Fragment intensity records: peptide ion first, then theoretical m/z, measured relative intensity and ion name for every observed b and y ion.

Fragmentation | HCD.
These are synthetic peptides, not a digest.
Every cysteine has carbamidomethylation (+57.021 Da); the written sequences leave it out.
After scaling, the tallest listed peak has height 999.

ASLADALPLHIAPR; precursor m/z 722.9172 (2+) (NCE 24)
```text
175.119;10 "y(1)+"
272.160;50 "b(3)+"
272.172;70 "y(2)+"
343.209;130 "y(3)+"
402.248;40 "y(7)++"
456.293;60 "y(4)+"
458.225;70 "b(5)+"
458.790;20 "y(8)++"
494.309;60 "y(9)++"
529.262;140 "b(6)+"
551.816;40 "b(11)++"
587.335;100 "b(12)++"
593.352;70 "y(5)+"
642.346;160 "b(7)+"
643.883;80 "y(12)++"
687.399;40 "y(13)++"
706.436;20 "y(6)+"
803.489;999 "y(7)+"
852.483;10 "b(9)+"
916.573;160 "y(8)+"
987.610;110 "y(9)+"
989.541;50 "b(10)+"
1102.637;210 "y(10)+"
1173.674;120 "y(11)+"
```

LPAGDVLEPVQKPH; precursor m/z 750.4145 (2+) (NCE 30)
```text
156.077;200 "y(1)+"
211.144;270 "b(2)+"
253.130;919 "y(2)+"
282.181;90 "b(3)+"
381.224;210 "y(3)+"
454.230;220 "b(5)+"
509.283;90 "y(4)+"
553.298;370 "b(6)+"
666.382;90 "b(7)+"
693.872;999 "y(13)++"
705.404;839 "y(6)+"
795.425;350 "b(8)+"
834.447;200 "y(7)+"
947.531;390 "y(8)+"
991.546;80 "b(10)+"
1046.599;140 "y(9)+"
1119.604;140 "b(11)+"
1161.626;80 "y(10)+"
1218.648;90 "y(11)+"
1247.699;140 "b(12)+"
1289.685;280 "y(12)+"
```

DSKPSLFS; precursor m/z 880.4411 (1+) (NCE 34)
```text
106.050;20 "y(1)+"
203.066;30 "b(2)+"
253.118;160 "y(2)+"
331.161;80 "b(3)+"
366.202;60 "y(3)+"
428.214;80 "b(4)+"
453.234;60 "y(4)+"
515.246;50 "b(5)+"
550.287;999 "y(5)+"
628.330;160 "b(6)+"
678.382;140 "y(6)+"
765.414;140 "y(7)+"
775.398;110 "b(7)+"
```

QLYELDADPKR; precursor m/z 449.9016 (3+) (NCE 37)
```text
175.119;260 "y(1)+"
200.637;490 "y(3)++"
242.150;20 "b(2)+"
258.150;10 "y(4)++"
293.669;40 "y(5)++"
303.214;210 "y(2)+"
351.182;60 "y(6)++"
400.267;999 "y(3)+"
407.725;40 "y(7)++"
515.294;70 "y(4)+"
586.331;150 "y(5)+"
701.358;210 "y(6)+"
814.442;110 "y(7)+"
943.484;40 "y(8)+"
```

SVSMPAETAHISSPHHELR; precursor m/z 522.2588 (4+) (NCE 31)
```text
175.119;82 "y(1)+"
187.108;255 "b(2)+"
274.140;102 "b(3)+"
277.656;41 "y(4)++"
288.203;82 "y(2)+"
394.712;31 "y(6)++"
438.228;20 "y(7)++"
481.744;31 "y(8)++"
505.255;41 "y(13)+++"
528.934;51 "y(14)+++"
538.286;61 "y(9)++"
554.305;61 "y(4)+"
561.285;999 "y(15)+++"
604.965;51 "y(16)+++"
606.815;92 "y(10)++"
642.334;71 "y(11)++"
691.363;20 "y(5)+"
692.858;112 "y(12)++"
698.332;41 "b(14)++"
757.379;153 "y(13)++"
788.416;61 "y(6)+"
792.898;173 "y(14)++"
841.424;377 "y(15)++"
875.448;51 "y(7)+"
962.480;122 "y(8)+"
1075.564;41 "y(9)+"
```

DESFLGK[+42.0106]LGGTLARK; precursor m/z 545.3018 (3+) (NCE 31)
```text
147.113;10 "y(1)+"
245.077;410 "b(2)+"
303.214;20 "y(2)+"
323.206;20 "y(6)++"
332.109;110 "b(3)+"
351.716;50 "y(7)++"
374.251;50 "y(3)+"
408.259;70 "y(8)++"
479.177;20 "b(4)+"
487.335;40 "y(4)+"
493.311;110 "y(9)++"
521.822;629 "y(10)++"
578.364;669 "y(11)++"
588.383;40 "y(5)+"
592.261;20 "b(5)+"
645.404;120 "y(6)+"
651.898;350 "y(12)++"
695.414;999 "y(13)++"
702.426;649 "y(7)+"
759.936;10 "y(14)++"
815.510;410 "y(8)+"
985.615;40 "y(9)+"
1042.637;190 "y(10)+"
1155.721;50 "y(11)+"
```

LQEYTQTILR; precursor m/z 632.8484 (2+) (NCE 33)
```text
175.119;100 "y(1)+"
242.150;430 "b(2)+"
288.203;70 "y(2)+"
371.193;130 "b(3)+"
401.287;50 "y(3)+"
502.335;130 "y(4)+"
630.393;140 "y(5)+"
731.441;320 "y(6)+"
894.504;440 "y(7)+"
1023.547;999 "y(8)+"
1151.605;40 "y(9)+"
```

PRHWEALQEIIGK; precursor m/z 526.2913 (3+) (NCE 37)
```text
147.113;250 "y(1)+"
196.114;30 "b(3)++"
204.134;959 "y(2)+"
254.161;450 "b(2)+"
289.153;310 "b(4)++"
317.218;559 "y(3)+"
353.675;819 "b(5)++"
389.193;999 "b(6)++"
391.220;869 "b(3)+"
430.302;210 "y(4)+"
445.735;230 "b(7)++"
509.764;360 "b(8)++"
559.345;210 "y(5)+"
574.286;340 "b(9)++"
577.299;280 "b(4)+"
630.828;20 "b(10)++"
687.404;180 "y(6)+"
706.342;360 "b(5)+"
777.379;470 "b(6)+"
800.488;90 "y(7)+"
871.525;80 "y(8)+"
890.463;230 "b(7)+"
1000.567;30 "y(9)+"
1018.522;60 "b(8)+"
1147.564;140 "b(9)+"
1260.648;20 "b(10)+"
```